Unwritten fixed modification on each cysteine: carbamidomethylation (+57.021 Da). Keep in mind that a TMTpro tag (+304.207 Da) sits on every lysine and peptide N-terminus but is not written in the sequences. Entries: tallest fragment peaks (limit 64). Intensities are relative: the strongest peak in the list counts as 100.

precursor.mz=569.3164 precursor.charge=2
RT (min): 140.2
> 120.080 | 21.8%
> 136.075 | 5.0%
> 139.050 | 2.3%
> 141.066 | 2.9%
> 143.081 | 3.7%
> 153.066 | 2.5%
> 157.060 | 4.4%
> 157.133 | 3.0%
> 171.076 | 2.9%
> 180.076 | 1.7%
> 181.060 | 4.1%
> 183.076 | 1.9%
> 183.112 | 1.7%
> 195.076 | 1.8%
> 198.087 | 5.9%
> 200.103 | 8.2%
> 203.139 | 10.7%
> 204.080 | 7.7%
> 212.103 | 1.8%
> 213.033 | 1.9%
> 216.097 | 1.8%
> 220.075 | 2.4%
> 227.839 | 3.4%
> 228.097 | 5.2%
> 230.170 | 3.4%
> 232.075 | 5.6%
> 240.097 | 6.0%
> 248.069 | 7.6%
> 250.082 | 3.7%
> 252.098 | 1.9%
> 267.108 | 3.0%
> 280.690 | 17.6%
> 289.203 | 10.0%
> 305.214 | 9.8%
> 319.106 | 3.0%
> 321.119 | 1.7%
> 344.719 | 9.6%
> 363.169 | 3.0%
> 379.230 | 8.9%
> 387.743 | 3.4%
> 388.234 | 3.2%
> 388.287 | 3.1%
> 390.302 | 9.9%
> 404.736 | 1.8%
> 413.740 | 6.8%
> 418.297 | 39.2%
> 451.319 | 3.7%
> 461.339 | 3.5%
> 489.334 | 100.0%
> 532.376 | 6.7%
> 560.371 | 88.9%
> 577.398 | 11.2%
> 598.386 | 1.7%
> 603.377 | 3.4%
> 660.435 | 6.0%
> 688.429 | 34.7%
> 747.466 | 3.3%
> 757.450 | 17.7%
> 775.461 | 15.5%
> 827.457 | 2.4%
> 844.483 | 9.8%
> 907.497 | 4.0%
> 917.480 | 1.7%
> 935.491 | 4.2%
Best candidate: LAAQSCAL
Estimated confidence: 0.99
Theoretical neutral mass: 1136.6184 Da
Bonds covered: 6 of 7
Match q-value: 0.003
From protein: ATP-dependent RNA helicase A (DHX9, Q08211)
Residues: 237-244
Observed mass: 1136.618 Da
Stretches of unproven order: A7-L8
Ions assigned:
> 120.080 | 21.8% "?"
> 136.075 | 5.0% "?"
> 139.050 | 2.3% "?"
> 141.066 | 2.9% "?"
> 143.081 | 3.7% "AA internal"
> 153.066 | 2.5% "?"
> 157.060 | 4.4% "?"
> 157.133 | 3.0% "?"
> 171.076 | 2.9% "?"
> 180.076 | 1.7% "?"
> 181.060 | 4.1% "?"
> 183.076 | 1.9% "?"
> 183.112 | 1.7% "?"
> 195.076 | 1.8% "?"
> 198.087 | 5.9% "QS-H2O internal"
> 200.103 | 8.2% "AQ internal"
> 203.139 | 10.7% "y(2)+"
> 204.080 | 7.7% "CA-CO internal"
> 212.103 | 1.8% "?"
> 213.033 | 1.9% "?"
> 216.097 | 1.8% "QS internal"
> 220.075 | 2.4% "SC-CO internal"
> 227.839 | 3.4% "?"
> 228.097 | 5.2% "?"
> 230.170 | 3.4% "?"
> 232.075 | 5.6% "CA internal"
> 240.097 | 6.0% "?"
> 248.069 | 7.6% "SC internal"
> 250.082 | 3.7% "?"
> 252.098 | 1.9% "?"
> 267.108 | 3.0% "?"
> 280.690 | 17.6% "?"
> 289.203 | 10.0% "?"
> 305.214 | 9.8% "tag ion"
> 319.106 | 3.0% "SCA internal"
> 321.119 | 1.7% "?"
> 344.719 | 9.6% "?"
> 363.169 | 3.0% "y(3)+"
> 379.230 | 8.9% "?"
> 387.743 | 3.4% "?"
> 388.234 | 3.2% "?"
> 388.287 | 3.1% "?"
> 390.302 | 9.9% "a(1)+"
> 404.736 | 1.8% "?"
> 413.740 | 6.8% "?"
> 418.297 | 39.2% "b(1)+"
> 451.319 | 3.7% "?"
> 461.339 | 3.5% "a(2)+"
> 489.334 | 100.0% "b(2)+"
> 532.376 | 6.7% "a(3)+"
> 560.371 | 88.9% "b(3)+"
> 577.398 | 11.2% "?"
> 598.386 | 1.7% "?"
> 603.377 | 3.4% "?"
> 660.435 | 6.0% "a(4)+"
> 688.429 | 34.7% "b(4)+"
> 747.466 | 3.3% "a(5)+"
> 757.450 | 17.7% "b(5)-H2O+"
> 775.461 | 15.5% "b(5)+"
> 827.457 | 2.4% "?"
> 844.483 | 9.8% "?"
> 907.497 | 4.0% "a(6)+"
> 917.480 | 1.7% "b(6)-H2O+"
> 935.491 | 4.2% "b(6)+"

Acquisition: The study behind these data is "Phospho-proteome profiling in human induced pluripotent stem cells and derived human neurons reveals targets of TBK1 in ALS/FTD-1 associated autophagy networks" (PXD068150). organism=Homo sapiens. The sample: method: TMTpro 18-plex, Orbitrap HCD MS2. Digest: trypsin. How were the ions fragmented? By HCD.